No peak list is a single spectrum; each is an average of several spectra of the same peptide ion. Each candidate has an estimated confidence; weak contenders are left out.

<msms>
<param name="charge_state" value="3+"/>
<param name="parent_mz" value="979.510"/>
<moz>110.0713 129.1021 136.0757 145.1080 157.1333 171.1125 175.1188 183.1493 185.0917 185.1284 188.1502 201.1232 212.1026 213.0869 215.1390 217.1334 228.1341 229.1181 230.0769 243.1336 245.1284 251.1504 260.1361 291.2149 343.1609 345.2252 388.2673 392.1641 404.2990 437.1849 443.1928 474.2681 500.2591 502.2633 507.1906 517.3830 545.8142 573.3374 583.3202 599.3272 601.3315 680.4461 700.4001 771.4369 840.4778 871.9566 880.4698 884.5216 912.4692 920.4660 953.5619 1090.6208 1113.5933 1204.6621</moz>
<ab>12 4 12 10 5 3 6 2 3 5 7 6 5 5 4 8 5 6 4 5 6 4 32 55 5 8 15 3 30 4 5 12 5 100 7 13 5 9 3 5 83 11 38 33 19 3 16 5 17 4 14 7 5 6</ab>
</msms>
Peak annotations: H immonium (110.07), Y immonium (136.08), whole tag (145.11), internal AI-CO (157.13), internal VA (171.11), internal DP-CO (185.09), internal AI (185.13), internal EV-CO (201.12), internal DP (213.09), internal IE-CO (215.14), internal PF-CO (217.13), internal IN (228.13), internal EV (229.12), internal ND (230.08), internal IE (243.13), internal PF (245.13), internal HL (251.15), b1 (260.14), y1 (291.21), internal IND (343.16), a2 (345.23), internal PFM[Oxidation] (392.16), y2 (404.30), internal LC[Carbamidomethyl]Y (437.18), a3 (474.27), b3 (502.26), internal DPFM[Oxidation] (507.19), y3 (517.38), y7(2+) (545.81), a4 (573.34), b4-H2O (583.32), b4 (601.33), y4 (680.45), b5 (700.40), b6 (771.44), y5 (840.48), y13-CH4SO(2+) (880.47), b7 (884.52), y13(2+) (912.47), y6 (953.56), y7 (1090.62), b9 (1113.59), y8 (1204.66)
Call: [iTRAQ4plex]-DIEVVAINDPFM[Oxidation]DLNHLC[Carbamidomethyl]YLLK[iTRAQ4plex] [secure, 99%]
Modified residues: an iTRAQ 4-plex tag on the N-terminus, oxidation on M12, carbamidomethylation on C18 and an iTRAQ 4-plex tag on K22
Elemental formula: C127[13C]6H210N30[15N]2O38S2
Matched intensity: 91%
Order taken from the database: I2-E3, N8-D9, P10-L14

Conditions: Organism: Plasmodium falciparum. Fragmentation = HCD.